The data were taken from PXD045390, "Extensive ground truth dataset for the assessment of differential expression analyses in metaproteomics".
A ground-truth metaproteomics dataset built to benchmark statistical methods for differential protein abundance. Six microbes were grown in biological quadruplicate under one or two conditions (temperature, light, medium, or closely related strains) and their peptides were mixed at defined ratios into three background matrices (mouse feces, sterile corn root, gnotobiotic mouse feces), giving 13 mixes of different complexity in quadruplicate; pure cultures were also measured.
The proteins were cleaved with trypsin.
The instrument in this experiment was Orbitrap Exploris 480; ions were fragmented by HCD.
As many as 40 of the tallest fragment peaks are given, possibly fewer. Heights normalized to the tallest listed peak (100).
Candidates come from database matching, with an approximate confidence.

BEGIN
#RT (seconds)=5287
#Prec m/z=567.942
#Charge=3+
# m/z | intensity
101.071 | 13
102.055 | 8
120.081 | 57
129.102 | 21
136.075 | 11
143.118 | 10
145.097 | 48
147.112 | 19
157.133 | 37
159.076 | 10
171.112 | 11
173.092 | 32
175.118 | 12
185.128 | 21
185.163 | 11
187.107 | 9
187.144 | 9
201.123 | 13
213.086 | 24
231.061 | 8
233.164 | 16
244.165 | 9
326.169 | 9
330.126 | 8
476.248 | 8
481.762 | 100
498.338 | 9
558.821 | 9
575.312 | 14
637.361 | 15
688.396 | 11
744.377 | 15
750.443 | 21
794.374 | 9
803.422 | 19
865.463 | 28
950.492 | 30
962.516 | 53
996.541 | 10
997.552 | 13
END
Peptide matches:
* DDVIASEEVGEFVHR, probability 90%
Mods: none
Molecular formula: C73H112N20O27
Monoisotopic mass: 1700.8006 Da
Intensity explained: 14%
Bonds covered: 4 of 14
Species: Rhizobium johnstonii
Marked peaks: 102.055 is immonium E; 120.081 is immonium F; 175.118 is y1; 231.061 is b2; 330.126 is b3; 744.377 is y6